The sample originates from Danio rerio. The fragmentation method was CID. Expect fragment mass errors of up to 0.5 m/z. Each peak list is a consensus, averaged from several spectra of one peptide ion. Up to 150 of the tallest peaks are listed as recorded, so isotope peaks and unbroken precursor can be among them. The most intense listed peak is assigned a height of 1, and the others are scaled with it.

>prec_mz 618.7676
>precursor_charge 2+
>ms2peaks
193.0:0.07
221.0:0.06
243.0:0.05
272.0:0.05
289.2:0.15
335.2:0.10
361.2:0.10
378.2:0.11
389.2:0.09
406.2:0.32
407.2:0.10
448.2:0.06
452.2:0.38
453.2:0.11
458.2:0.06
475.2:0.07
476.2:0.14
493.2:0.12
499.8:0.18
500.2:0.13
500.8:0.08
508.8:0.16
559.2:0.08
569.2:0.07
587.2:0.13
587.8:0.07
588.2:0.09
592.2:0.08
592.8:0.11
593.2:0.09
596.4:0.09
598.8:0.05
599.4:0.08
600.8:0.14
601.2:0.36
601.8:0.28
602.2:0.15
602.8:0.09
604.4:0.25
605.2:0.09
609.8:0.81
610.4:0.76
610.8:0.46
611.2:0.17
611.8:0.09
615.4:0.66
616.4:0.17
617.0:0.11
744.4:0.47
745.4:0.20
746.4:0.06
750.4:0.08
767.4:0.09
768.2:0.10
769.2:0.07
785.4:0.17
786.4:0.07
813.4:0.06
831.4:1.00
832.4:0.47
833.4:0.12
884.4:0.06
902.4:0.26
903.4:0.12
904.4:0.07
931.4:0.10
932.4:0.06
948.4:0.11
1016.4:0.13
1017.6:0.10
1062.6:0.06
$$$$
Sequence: GYNASEYYNR
Conf.: secure
Competing matches: n/a
Elemental formula: C54H73N15O19
Monoisotopic mass: 1235.5207 Da
Explained intensity: 58%
Cleavages seen: 8 of 9
Order taken from the database: G1-Y2
Assigned peaks:
  289.2 y2
  452.2 y3
  615.4 y4
  744.4 y5
  831.4 y6
  902.4 y7
  1016.4 y8
  508.8 y8^2
  221.0 b2
  335.2 b3
  406.2 b4
  493.2 b5
  785.4 b7
  948.4 b8
  1062.6 b9
  813.4 y6-18
  884.4 y7-18
  389.2 b4-17
  475.2 b5-18
  476.2 b5-17
  767.4 b7-18
  931.4 b8-17
  193.0 a2
  378.2 a4
  609.8 parent-18^2
  407.2 b4 M+1
  453.2 y3 M+1
  616.4 y4 M+1
  745.4 y5 M+1
  786.4 b7 M+1
  832.4 y6 M+1
  903.4 y7 M+1
  932.4 b8-17 M+1
  1017.6 y8 M+1